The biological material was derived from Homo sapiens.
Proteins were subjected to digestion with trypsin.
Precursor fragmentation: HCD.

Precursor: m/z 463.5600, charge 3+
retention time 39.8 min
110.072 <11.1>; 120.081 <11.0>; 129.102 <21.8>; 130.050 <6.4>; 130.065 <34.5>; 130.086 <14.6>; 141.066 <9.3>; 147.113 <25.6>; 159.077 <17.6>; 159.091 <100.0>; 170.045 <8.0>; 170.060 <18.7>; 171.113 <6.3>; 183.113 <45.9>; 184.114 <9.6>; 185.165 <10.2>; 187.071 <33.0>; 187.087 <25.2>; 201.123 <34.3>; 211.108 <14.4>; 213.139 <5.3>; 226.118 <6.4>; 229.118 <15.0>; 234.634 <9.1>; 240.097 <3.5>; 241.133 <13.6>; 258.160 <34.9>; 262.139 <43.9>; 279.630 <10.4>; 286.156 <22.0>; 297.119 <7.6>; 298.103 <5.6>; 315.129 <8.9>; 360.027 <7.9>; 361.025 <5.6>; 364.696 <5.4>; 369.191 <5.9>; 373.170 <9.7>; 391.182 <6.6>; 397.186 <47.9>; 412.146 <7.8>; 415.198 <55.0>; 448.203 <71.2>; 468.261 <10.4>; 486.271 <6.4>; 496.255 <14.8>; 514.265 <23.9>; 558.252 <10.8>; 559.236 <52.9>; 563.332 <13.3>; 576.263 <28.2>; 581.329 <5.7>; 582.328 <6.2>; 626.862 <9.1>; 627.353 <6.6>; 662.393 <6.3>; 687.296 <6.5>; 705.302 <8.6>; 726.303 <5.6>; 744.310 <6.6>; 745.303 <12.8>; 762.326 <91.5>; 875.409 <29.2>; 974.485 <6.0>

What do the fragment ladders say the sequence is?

The 3+ precursor ion, m/z 463.5600, has neutral mass 1387.658 Da.

y series read C-terminus first; origin at water plus a proton (19.018):
y1 147.113: +128.095 = K
y2 262.139: +115.026 = D
y3 391.182: +129.043 = E
y4 448.203: +57.021 = G
y5 576.263: +128.060 = Q
y6 705.302: +129.039 = E
y7 762.326: +57.024 = G
y8 875.409: +113.083 = L/I
y9 974.485: +99.076 = V
Step from the last y ion to MH+: 414.18 = an open gap

From the N-terminus, the b series, with one proton (1.007) as its origin:
b2 229.118: +228.111 = a gap that fits D + L/I, or E + V, or M + P (order open)
b3 415.198: +186.080 = W
b4 514.265: +99.067 = V
b5 627.353: +113.088 = L/I

Partial sequence: <228.111>WVLGEQGEDK. L = Leu or Ile.

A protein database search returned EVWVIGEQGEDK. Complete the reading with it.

228.111 = EV (calculated 228.111)
The whole peptide comes to 1387.662 Da, against 1387.658 measured.

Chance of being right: 0.99
Annotation:
y1 +K: 147.113
y2 +D: 262.139
y3 +E: 391.182
y4 +G: 448.203
y5 +Q: 576.263
y6 +E: 705.302
y7 +G: 762.326
y8 +I: 875.409
y9 +V: 974.485
b2 +EV: 229.118
b3 +W: 415.198
b4 +V: 514.265
b5 +I: 627.353
y1-H2O: 129.102
y1-NH3: 130.086
y3-H2O: 373.170
y3-H2O++: 187.087
y5-H2O: 558.252
y5-NH3: 559.236
y5-H2O++: 279.630
y6-H2O: 687.296
y7-H2O: 744.310
y7-NH3: 745.303
b2-H2O: 211.108
b3-H2O: 397.186
b4-H2O: 496.255
a2: 201.123
a4: 486.271
int GE-CO: 159.077
int IG: 171.113
int GE: 187.071
int VW-CO: 258.160
int VW: 286.156
int GEQ-H2O: 297.119
int GEQ: 315.129
imm W: 159.091